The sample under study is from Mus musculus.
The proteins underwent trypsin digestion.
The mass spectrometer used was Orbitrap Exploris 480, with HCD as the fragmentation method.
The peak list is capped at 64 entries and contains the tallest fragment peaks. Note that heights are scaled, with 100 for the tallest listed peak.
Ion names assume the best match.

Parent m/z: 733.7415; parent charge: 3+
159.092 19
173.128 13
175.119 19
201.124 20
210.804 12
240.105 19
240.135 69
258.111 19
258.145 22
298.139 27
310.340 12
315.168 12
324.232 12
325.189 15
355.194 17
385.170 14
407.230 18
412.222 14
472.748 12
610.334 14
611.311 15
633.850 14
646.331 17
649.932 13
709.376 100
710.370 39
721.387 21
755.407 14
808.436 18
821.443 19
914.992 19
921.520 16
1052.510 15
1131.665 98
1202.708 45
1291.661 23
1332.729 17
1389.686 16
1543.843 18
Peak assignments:
175.119,y1+
709.376,y6+
355.194,y6++
808.436,y7+
921.520,y8+
1131.665,y10+
1202.708,y11+
914.992,y17++
258.145,b3+
755.407,b8+
240.135,b3-H2O+
173.128,internal TV-CO
201.124,internal TV
298.139,internal PAE
385.170,internal SPAE
Candidates:
* GTVISPAELEAPILVPHTAQR	90%
Modifications: none; Formula: C98H163N27O30; Matched intensity: 56%; Cleavages seen: 9 of 20; Source protein: Vacuolar protein sorting-associated protein 52 homolog (Vps52, Q8C754); Location: 351-371; Measured neutral mass: 2198.203 Da; Order taken from the database: G1-V3, S5-E8, L9-E10, P12-I13, P16-Q20